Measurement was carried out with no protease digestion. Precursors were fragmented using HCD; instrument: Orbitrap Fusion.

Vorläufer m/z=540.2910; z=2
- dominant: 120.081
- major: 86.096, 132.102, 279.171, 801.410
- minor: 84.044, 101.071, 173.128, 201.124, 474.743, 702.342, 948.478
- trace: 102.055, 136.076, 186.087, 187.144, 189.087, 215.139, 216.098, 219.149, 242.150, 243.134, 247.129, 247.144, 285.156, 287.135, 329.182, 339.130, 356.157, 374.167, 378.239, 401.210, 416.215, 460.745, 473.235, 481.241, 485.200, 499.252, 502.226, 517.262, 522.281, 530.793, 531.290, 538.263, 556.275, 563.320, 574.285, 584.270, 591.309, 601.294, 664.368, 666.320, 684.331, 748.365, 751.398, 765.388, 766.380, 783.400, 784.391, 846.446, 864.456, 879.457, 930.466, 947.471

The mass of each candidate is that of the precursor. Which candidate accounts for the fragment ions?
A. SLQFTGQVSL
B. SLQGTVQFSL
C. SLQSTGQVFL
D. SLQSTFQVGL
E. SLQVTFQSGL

Answer C: SLQSTGQVFL. b and y ions that find a matching peak: 6 for A, 6 for B, 15 for C, 10 for D and 6 for E.

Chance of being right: 0.99
Peak labels: Q-NH3 immonium = 84.044, L/I immonium = 86.096, Q immonium = 101.071, F immonium = 120.081, y1 = 132.102, a2 = 173.128, internal GQ = 186.087, internal ST = 189.087, b2 = 201.124, internal QS = 216.098, internal VF-CO = 219.149, internal LQ = 242.150, internal VF = 247.144, y2 = 279.171, internal GQV = 285.156, internal TGQ = 287.135, b3 = 329.182, internal QSTG = 374.167, y3 = 378.239, b4 = 416.215, b5-H2O = 499.252, b5 = 517.262, p-H2O^2+ = 531.290, b6-H2O = 556.275, y5 = 563.320, b6 = 574.285, y6 = 664.368, b7-H2O = 684.331, b7 = 702.342, y7 = 751.398, b8-H2O = 783.400, b8-NH3 = 784.391, b8 = 801.410, y8 = 879.457, b9-H2O = 930.466, b9 = 948.478